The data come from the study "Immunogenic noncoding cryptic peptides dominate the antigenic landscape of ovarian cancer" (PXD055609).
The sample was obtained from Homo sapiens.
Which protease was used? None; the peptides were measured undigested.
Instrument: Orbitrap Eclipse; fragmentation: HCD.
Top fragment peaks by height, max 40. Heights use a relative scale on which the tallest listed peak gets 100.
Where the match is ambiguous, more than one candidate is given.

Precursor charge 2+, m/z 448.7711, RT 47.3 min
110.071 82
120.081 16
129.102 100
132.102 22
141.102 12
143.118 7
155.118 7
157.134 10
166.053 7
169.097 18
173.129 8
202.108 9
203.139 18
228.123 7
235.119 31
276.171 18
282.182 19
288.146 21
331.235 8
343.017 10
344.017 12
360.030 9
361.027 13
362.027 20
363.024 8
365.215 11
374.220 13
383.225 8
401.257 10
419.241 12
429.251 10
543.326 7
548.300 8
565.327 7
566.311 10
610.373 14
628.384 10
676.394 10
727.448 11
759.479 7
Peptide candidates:
1) HPALFKAI - secure, 99%
Modifications: none | Formula: C44H69N11O9 | Calculated mass: 895.5280 Da | Matched intensity: 55% | Protein: Transitional endoplasmic reticulum ATPase (VCP, P55072) | Location: 226-233 | Order taken from the database: A3-L4
Matched peaks: {"132.102": "y1", "203.139": "y2", "331.235": "y3", "759.479": "y7", "235.119": "b2", "419.241": "b4", "566.311": "b5", "383.225": "b7++", "288.146": "b3-H2O", "548.300": "b5-H2O", "676.394": "b6-H2O", "374.220": "b7-H2O++", "141.102": "int. PA-CO", "169.097": "int. PA", "276.171": "int. FK", "282.182": "int. PAL", "429.251": "int. PALF", "628.384": "int. PALFKA", "110.071": "immonium H", "120.081": "immonium F"}